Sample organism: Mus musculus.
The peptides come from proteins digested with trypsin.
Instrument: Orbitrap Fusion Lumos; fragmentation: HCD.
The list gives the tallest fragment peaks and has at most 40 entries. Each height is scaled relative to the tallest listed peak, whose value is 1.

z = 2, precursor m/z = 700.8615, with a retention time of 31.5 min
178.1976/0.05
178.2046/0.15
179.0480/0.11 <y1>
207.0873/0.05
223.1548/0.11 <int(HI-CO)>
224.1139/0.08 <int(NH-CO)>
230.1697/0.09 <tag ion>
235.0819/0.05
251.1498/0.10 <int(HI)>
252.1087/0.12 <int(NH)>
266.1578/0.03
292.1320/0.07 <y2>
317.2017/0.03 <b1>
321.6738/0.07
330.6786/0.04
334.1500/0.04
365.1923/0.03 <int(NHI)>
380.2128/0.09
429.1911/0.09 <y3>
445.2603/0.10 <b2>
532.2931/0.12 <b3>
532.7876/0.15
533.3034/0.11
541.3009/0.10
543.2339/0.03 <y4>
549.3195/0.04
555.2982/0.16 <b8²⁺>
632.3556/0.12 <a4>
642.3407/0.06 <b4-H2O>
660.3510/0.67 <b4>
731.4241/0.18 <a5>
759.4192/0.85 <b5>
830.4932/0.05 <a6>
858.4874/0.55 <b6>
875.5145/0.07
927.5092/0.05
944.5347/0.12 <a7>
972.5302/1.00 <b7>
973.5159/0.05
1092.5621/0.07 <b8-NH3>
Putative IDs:
1. [TMT6plex]-SQSQVVNHIC[Carbamidomethyl] | 99%
Mods: a TMT 6/10/11-plex tag on the N-terminus and carbamidomethylation on C10
Chemical formula: C55[13C]4H98N17[15N]O19S
Calculated monoisotopic mass: 1399.7081 Da
Mass error: +0.3 ppm
Backbone bonds with an ion: 9 of 9
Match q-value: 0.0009
Protein match: Afamin (Afm, O89020)
Organism: Mus musculus
Order not fixed by the main ion series: none